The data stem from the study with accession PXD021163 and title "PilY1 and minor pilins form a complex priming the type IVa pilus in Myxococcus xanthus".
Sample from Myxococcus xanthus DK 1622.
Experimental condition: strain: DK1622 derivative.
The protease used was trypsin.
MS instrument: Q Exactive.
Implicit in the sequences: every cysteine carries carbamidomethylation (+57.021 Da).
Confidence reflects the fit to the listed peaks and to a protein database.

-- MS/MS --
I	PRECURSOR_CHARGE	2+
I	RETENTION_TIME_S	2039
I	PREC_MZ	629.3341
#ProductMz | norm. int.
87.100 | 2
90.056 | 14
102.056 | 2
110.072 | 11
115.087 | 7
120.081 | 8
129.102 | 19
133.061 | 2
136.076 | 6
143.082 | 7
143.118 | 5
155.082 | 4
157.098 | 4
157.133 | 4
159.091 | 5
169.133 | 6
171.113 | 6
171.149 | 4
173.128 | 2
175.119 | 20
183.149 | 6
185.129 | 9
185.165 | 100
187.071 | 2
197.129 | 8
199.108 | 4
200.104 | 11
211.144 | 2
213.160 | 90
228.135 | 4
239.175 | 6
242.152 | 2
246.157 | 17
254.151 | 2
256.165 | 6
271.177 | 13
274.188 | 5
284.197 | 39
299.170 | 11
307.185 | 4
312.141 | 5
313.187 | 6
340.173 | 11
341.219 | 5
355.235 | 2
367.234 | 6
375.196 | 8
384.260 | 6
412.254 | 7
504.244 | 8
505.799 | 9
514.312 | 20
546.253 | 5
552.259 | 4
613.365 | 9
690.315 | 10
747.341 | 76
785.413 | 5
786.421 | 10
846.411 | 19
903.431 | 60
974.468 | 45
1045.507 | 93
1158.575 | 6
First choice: VLAAGVGWEEAR
Est. probability: 99%
Formula: C56H88N16O17; Theoretical neutral mass: 1256.6513 Da; Share of listed intensity explained: 76%; Bonds covered: 10 of 11; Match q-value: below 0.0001; Species: Myxococcus xanthus; Order not shown by the fragments: V1-L2
Matched peaks: 185.165 is a2 | 1045.507 is y10 | 213.160 is b2 | 747.341 is y6 | 903.431 is y8 | 974.468 is y9 | 284.197 is b3 | 175.119 is y1 | 129.102 is int GV-CO | 846.411 is y7 | 246.157 is y2 | 200.104 is int AAG | 299.170 is int AAGV | 690.315 is y5 | 185.129 is int LA | 504.244 is y4 | 375.196 is y3 | 115.087 is int AA-CO | 412.254 is b5 | 143.082 is int AA | 384.260 is a5 | 256.165 is int LAA | 313.187 is int LAAG | 159.091 is imm(W) | 157.133 is int LA-CO | 157.098 is int GV | 228.135 is int AGV | 355.235 is b4 | 102.056 is imm(E)